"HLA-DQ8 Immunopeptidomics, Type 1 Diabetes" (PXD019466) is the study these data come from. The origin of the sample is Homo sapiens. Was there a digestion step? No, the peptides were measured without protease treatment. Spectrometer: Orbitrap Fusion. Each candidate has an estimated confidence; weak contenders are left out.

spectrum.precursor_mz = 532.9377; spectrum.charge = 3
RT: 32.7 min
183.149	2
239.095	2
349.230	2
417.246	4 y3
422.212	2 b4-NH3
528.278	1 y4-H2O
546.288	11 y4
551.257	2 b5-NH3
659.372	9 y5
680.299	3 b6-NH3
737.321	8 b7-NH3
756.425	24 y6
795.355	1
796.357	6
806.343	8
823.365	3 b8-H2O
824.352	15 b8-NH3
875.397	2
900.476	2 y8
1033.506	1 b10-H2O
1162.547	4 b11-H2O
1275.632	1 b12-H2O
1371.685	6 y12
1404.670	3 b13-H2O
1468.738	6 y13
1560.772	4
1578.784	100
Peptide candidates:
1. QPGREEGSPLELER (secure, 99%)
Molecular formula: C66H109N21O25
Precursor mass error: +0.6 ppm
Share of listed intensity explained: 45%
Species: Homo sapiens
Precursor neutral mass: 1595.791 Da